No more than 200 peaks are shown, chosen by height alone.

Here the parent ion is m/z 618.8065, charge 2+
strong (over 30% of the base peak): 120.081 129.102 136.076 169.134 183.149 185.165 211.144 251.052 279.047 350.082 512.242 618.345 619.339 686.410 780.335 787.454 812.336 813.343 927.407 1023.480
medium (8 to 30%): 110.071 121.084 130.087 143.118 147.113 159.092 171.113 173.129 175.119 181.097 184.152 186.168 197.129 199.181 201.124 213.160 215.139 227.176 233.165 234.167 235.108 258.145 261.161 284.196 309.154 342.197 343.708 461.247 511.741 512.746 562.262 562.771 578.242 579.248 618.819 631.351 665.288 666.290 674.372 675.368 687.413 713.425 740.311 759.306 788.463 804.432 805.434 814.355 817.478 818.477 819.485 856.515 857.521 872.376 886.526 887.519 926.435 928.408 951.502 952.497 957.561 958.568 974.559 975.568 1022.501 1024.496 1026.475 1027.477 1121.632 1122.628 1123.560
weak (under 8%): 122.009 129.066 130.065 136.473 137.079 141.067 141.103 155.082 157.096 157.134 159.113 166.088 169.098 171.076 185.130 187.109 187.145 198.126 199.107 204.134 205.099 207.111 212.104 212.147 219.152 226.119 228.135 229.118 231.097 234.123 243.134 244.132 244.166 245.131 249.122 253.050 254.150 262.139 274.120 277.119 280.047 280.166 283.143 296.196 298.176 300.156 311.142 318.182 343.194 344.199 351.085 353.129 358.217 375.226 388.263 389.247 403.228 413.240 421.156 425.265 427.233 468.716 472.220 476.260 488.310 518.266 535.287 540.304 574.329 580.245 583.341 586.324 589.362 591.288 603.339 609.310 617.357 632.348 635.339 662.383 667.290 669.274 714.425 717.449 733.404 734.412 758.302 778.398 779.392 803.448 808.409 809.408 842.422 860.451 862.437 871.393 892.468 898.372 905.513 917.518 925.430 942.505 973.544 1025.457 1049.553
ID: IPVFC[+45.9877]IDVER, fairly confident
Modifications: methylthio (MMTS) blocking on C5; Monoisotopic mass: 1235.6043 Da; Precursor mass error: -4.7 ppm; Bond coverage: 6 of 9; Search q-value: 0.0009; Order taken from the database: C5-D7, V8-E9
Fragment ions: 120.081: immonium F, 927.407: y7, 183.149: a2, 211.144: b2, 780.335: y6, 1026.475: y8, 562.262: y9++, 175.119: y1, 928.408: y7 iso1, 1027.477: y8 iso1, 184.152: a2 iso1, 121.084: immonium F iso1, 344.199: internal-PVF, 403.228: y3, 212.147: b2 iso1
Likely co-fragmented peptide: C[+45.9877]EAVIADILDK, 2+, precursor 618.30. Ions: 147.113: y1, 262.139: y2, 279.047: b2, 350.082: b3, 375.226: y3, 488.310: y4, 603.339: y5, 674.372: y6, 787.454: y7, 886.526: y8, 957.561: y9

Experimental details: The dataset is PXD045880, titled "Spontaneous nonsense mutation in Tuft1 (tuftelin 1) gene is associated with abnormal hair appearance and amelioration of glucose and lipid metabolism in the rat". Sample origin: Rattus norvegicus. Sample details: strain: BXH6 recombinant inbred; material: liver; genotype: wild type. The enzyme used for digestion was trypsin. Acquisition details: instrument Orbitrap Exploris 480, fragmentation HCD.